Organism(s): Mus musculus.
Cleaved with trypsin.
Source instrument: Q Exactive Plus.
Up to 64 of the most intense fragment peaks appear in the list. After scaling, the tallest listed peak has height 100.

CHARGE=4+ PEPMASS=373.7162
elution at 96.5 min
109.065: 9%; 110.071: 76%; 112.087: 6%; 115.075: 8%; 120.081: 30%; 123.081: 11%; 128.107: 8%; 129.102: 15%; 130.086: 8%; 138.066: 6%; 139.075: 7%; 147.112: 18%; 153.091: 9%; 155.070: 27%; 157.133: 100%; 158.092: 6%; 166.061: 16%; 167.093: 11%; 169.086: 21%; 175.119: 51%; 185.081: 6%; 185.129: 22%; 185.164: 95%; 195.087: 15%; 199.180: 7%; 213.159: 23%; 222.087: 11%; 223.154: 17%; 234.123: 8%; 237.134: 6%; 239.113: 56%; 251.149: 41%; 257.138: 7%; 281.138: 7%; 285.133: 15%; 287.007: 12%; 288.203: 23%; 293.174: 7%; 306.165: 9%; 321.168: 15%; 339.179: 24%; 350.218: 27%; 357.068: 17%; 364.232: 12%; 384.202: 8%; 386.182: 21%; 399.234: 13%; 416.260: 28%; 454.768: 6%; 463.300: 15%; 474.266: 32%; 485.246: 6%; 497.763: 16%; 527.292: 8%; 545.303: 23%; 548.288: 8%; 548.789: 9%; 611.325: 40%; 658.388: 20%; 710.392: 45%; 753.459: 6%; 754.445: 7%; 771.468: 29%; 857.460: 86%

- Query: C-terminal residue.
  The residue is arginine (R).

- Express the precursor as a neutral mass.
  By the relation M = (m/z − 1.00728) × 4, M is 1490.836 Da.

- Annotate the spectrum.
  110.071 is imm H; 112.087 is imm R-NH3; 120.081 is imm F; 157.133 is a(2); 158.092 is y(1)-NH3; 175.119 is y(1); 185.129 is b(2); 306.165 is y(5)++; 384.202 is int. HFV; 386.182 is int. THF; 474.266 is y(4); 485.246 is int. THFV; 497.763 is y(8)++; 548.288 is y(9)++; 548.789 is y(9)++ isotope; 611.325 is y(5); 710.392 is y(6); 857.460 is y(7)

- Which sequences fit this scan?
  ALVITHFVHVAER
Confidence in the match: firm, 99%

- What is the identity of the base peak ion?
  m/z: 157.133 | Ion: a(2) | Description: the first 2 residues (AL), charge 1+, minus CO